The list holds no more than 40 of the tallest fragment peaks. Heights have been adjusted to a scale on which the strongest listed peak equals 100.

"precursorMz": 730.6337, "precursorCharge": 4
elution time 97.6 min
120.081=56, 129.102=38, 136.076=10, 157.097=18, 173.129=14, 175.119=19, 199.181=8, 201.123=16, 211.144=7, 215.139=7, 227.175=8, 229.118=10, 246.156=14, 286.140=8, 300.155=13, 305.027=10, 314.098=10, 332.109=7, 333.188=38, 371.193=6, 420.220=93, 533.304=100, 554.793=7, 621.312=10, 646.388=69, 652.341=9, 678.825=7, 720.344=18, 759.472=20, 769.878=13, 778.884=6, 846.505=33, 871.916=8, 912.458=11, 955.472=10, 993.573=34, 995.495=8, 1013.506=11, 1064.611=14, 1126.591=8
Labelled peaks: immonium F = 120.081 | a2 = 129.102 | immonium Y = 136.076 | b2 = 157.097 | internal TV-CO = 173.129 | y1 = 175.119 | internal LI-CO = 199.181 | internal TV = 201.123 | internal TL = 215.139 | internal LI = 227.175 | internal LD = 229.118 | y2 = 246.156 | internal VAD = 286.140 | internal ADL = 300.155 | internal DDT-H2O = 314.098 | internal DDT = 332.109 | y3 = 333.188 | internal ADLA = 371.193 | y4 = 420.220 | y5 = 533.304 | b11-H2O 2+ = 554.793 | b12 2+ = 621.312 | y6 = 646.388 | b7 = 652.341 | b13 2+ = 678.825 | b14-H2O 2+ = 720.344 | y7 = 759.472 | b15-H2O 2+ = 769.878 | b15 2+ = 778.884 | y8 = 846.505 | b17 2+ = 871.916 | b9 = 912.458 | y9 = 993.573 | b10-H2O = 995.495 | b10 = 1013.506 | y10 = 1064.611 | b11 = 1126.591
Peptide call: GVVGTHTPYTLDDTVADLAFSLILSSAR (prob. 0.99)
Modified residues: none
Matched intensity: 97%
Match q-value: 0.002
Organism: Bacillus subtilis

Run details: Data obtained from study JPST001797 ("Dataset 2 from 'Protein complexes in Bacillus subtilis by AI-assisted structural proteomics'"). Source species: Bacillus subtilis subsp. subtilis str. 168. Conditions of this sample: strain: 168; material: cell debris (insoluble fraction); treatment: in-cell crosslinking with DSSO; fraction: SCX 3, SEC 6. The digestion used trypsin. MS/MS acquired on Q Exactive HF.